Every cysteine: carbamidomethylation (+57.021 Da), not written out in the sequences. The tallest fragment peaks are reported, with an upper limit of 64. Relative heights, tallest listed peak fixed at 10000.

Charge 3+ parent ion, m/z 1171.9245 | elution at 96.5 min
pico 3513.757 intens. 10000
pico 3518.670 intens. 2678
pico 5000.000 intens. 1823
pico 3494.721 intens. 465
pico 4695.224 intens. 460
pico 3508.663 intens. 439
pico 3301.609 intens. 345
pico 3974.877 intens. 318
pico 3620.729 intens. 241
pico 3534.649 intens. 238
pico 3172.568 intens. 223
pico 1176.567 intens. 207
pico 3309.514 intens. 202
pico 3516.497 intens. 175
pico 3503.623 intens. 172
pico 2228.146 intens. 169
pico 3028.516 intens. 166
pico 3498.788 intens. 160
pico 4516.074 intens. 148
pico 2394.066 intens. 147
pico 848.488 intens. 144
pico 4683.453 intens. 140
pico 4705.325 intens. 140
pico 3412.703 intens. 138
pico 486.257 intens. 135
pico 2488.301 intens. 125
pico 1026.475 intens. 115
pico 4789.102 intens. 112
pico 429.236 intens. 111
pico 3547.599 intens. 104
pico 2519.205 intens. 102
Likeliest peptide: VLESGPDDNVFIYFTDHGATGLVAFPTGVLYAK 90%
Modified residues: none | Formula: C164H241N37O49 | Precursor error: +0.4 ppm | Explained intensity: 58% | Cleavages seen: 8 of 32 | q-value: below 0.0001 | Neutral mass: 3512.752 Da | Order not fixed by the main ion series: V1-L2, P6-V10, F11-I12, Y13-A24, P26-K33
Assignments: 429.24 (b4) | 486.26 (b5) | 848.49 (y8) | 1026.48 (b10) | 2228.15 (y21) | 2488.30 (y23) | 2519.21 (b24) | 3028.52 (y28) | 3172.57 (y30) | 3301.61 (y31) | 3513.76 (parent)

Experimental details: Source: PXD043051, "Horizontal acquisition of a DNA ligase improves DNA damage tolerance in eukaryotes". The sample derives from Adineta vaga. Conditions of this sample: material: whole animal soluble protein extract. Digestion protease: trypsin. Instrument of acquisition: timsTOF Pro.